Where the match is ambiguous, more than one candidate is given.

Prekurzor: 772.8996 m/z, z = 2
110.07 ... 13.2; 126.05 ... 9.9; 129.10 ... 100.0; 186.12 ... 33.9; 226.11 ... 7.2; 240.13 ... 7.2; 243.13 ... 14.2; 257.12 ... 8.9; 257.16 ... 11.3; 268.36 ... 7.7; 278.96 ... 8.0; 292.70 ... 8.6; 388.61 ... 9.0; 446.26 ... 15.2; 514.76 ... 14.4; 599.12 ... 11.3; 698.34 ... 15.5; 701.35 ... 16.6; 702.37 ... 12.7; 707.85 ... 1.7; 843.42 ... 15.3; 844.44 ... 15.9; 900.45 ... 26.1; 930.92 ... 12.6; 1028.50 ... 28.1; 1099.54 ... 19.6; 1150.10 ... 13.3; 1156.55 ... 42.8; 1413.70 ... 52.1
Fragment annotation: y4 = 446.26 | y7 = 702.37 | y9 = 844.44 | b7 = 701.35 | b9 = 843.42 | b10 = 900.45 | b11 = 1028.50 | b11++ = 514.76 | b12 = 1099.54 | b13 = 1156.55 | b15 = 1413.70 | y2-H2O = 243.13 | y15-NH3++ = 707.85 | b15-H2O++ = 698.34 | internal GK = 186.12 | internal QGA = 257.12 | internal AGK = 257.16 | Imm-H = 110.07
Proposed peptide: LGQGAHHAAGQAGKEL
Confidence: 0.90
Elemental formula: C65H105N23O21
Calculated mass: 1543.7855 Da
From protein: Suprabasin (SBSN, Q6UWP8)
Location: 512-527
Taxon: Homo sapiens
Neutral mass: 1543.785 Da
Residues the ladder does not order: L1-H7, K14-E15

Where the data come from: Organism of origin: Homo sapiens. Enamel etched with 1.5 M HCl (three 4-min or one 10-min incubation), dried, desalted on SDB-XC StageTips; nanoLC on 50 cm C18 column, Q Exactive Plus, data-dependent HCD MS/MS. The sample: material: tooth enamel (archaeological remains). No digest: the peptides were measured without adding a protease.